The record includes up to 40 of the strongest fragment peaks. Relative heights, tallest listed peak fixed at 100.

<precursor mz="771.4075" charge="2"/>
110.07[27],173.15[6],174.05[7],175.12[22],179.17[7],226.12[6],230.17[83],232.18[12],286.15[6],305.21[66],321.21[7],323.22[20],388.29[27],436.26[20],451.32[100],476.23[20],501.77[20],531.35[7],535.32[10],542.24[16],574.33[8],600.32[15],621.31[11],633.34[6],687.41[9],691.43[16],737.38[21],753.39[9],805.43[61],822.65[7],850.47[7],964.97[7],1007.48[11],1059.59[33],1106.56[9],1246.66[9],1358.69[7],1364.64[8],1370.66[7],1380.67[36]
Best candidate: [TMTpro]-MVSDIAGAW[Trp->Kynurenin]QR (fairly high, 90%)
Formula: C60[13C]7H109N17[15N]2O20S
Calculated mass: 1540.7993 Da
Protein match: Alpha-actinin-2 (Actn2, Q9JI91)
Residues: 367-377
Protein's organism: Mus musculus
Observed mass: 1540.800 Da
Peak assignments: 175.12 is y1 | 286.15 is y2-NH3 | 305.21 is intact tag | 436.26 is b1 | 476.23 is y3-NH3 | 535.32 is b2 | 621.31 is y5 | 737.38 is b4 | 805.43 is y7 | 850.47 is b5 | 1007.48 is y9 | 1106.56 is y10

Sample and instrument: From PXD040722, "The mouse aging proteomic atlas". In terms of species, the sample is from Mus musculus. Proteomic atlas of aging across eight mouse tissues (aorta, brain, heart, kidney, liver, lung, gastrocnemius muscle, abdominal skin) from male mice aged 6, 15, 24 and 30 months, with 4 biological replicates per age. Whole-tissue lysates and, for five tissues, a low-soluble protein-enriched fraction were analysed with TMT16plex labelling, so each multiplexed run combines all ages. The sample: strain: C57BL/6J; genotype: wild type; mixed in run: ages 6, 15, 24 and 30 months. Protease used: trypsin. Instrument for these spectra: Orbitrap Fusion Lumos.